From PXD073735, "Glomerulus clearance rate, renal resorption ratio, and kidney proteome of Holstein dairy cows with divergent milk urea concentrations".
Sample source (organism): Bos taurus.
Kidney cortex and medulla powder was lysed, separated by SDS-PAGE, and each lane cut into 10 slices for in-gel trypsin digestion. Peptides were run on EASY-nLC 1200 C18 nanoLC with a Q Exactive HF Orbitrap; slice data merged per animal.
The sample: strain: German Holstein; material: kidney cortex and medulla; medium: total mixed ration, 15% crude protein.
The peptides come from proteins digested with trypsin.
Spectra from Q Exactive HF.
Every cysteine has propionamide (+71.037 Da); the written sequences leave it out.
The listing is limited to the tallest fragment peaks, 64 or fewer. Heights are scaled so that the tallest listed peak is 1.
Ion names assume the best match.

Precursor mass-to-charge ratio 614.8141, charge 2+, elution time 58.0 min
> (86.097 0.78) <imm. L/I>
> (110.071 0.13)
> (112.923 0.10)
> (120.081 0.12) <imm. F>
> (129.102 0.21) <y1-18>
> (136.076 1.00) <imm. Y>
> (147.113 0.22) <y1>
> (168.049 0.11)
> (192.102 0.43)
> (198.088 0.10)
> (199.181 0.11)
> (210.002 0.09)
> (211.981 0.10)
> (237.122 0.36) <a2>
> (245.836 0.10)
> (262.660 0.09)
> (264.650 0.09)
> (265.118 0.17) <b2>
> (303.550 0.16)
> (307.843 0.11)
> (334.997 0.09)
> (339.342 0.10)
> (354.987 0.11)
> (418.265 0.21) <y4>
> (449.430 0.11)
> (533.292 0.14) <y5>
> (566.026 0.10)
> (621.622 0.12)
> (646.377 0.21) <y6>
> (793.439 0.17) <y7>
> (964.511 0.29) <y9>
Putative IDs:
- YTGNFLDGTLK	confident
Modified residues: none | Formula: C56H85N13O18 | Mass error: +0.1 ppm | Intensity explained: 62% | Backbone bonds with an ion: 6 of 10 | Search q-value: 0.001 | Source protein: Galactose mutarotase (GALM, Q5EA79) | Protein's organism: Bos taurus | Observed mass: 1227.614 Da | Termini: one end was not made by the enzyme | Order not fixed by the main ion series: Y1-T2, G3-N4, G8-L10